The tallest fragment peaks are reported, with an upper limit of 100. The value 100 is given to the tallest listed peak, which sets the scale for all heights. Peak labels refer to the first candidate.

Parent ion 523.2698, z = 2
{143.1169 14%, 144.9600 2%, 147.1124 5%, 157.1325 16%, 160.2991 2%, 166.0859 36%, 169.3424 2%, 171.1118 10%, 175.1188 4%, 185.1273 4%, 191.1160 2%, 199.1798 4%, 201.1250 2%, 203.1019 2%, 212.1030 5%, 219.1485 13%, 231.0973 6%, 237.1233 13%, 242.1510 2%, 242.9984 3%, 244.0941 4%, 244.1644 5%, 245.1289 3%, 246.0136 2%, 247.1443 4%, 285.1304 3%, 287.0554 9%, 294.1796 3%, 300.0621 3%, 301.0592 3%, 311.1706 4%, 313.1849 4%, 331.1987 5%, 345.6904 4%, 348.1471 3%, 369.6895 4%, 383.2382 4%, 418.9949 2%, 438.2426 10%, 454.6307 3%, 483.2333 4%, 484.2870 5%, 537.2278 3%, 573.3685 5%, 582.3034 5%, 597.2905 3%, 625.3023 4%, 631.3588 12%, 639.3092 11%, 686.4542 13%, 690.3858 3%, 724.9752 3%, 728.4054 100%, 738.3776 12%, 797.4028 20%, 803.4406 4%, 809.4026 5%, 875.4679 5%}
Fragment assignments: 157.1325 -> a2 | 166.0859 -> y1 | 185.1273 -> b2 | 237.1233 -> y2 | 242.1510 -> internal VAA | 311.1706 -> internal PNV | 313.1849 -> b3 | 639.3092 -> b6 | 738.3776 -> b7 | 809.4026 -> b8
Sequence: ALQDPNVAAF
Probability: 0.99
Elemental formula: C47H72N12O15
Error: +1.0 ppm
Bond coverage: 6 of 9
Protein's organism: Homo sapiens
Neutral mass: 1044.525 Da
Order taken from the database: A1-L2, D4-N6

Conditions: The sample under study is from Homo sapiens. HCT116 cells, doxorubicin 1 µM and biotin 50 µM for 24 h, RIPA lysis, streptavidin bead enrichment of biotinylated proteins, on-bead trypsin digestion, label-free LC-MS/MS on Q Exactive (HCD). Experimental condition: strain: HCT116; material: cells; treatment: doxorubicin and biotin; dose: doxorubicin 1 µM; biotin 50 µM; time: 24 h; medium: McCoy's 5A with dialyzed FBS; extract: streptavidin enrichment of biotinylated proteins. Enzyme: trypsin. Mass spectrometer: Q Exactive. Processing: isotope clusters collapsed and converted to charge 1; other peaks left as measured.